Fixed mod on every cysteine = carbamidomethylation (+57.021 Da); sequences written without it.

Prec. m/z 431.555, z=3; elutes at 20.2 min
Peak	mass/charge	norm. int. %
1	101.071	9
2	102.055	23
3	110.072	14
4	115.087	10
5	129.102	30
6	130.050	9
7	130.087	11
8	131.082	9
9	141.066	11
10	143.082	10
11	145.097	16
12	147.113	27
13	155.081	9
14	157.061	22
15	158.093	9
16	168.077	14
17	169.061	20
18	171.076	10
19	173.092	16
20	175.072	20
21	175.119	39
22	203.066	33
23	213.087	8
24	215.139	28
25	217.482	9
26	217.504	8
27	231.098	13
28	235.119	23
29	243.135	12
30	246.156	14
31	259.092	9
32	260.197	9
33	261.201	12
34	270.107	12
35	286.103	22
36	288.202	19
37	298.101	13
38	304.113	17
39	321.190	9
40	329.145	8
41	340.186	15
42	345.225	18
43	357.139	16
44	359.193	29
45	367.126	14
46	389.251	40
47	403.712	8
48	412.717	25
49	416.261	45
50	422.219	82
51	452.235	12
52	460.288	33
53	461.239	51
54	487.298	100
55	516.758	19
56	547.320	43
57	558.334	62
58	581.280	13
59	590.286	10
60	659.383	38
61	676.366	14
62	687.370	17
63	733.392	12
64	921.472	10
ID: IEEPHEAKPDK
ID confidence: 0.99
Other contenders: none found
Formula: C56H89N15O20; Bond coverage: 8 of 10; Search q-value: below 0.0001; Protein: Microtubule-associated protein 2 (MAP2, P11137); Residues whose order the peaks leave open: A7-K8, P9-D10
Peak labels:
- 558.334: y5
- 461.239: y8(2+)
- 129.102: y1-H2O
- 359.193: y3
- 215.139: a2
- 147.113: y1
- 412.717: y7(2+)
- 102.055: Imm-E
- 516.758: y9-H2O(2+)
- 687.370: y6
- 110.072: Imm-H
- 581.280: y10-H2O(2+)
- 243.135: b2
- 452.235: y8-H2O(2+)
- 130.087: y1-NH3
- 590.286: y10(2+)
- 921.472: y8
- 403.712: y7-H2O(2+)
Likely co-fragmented peptide: SDTAAAAVR [z=2] - y1 175.119, b2 203.066, b3 304.113, y3 345.225, y4 416.261, y5 487.298, y7 659.383

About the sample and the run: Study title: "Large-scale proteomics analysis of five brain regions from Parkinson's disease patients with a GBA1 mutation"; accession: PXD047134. The sample is from Homo sapiens. Recorded for this sample: material: brain tissue; clinical group: idiopathic Parkinson's disease. The peptides come from proteins digested with trypsin. The fragmentation method was HCD, and the measurements were made on Q Exactive HF.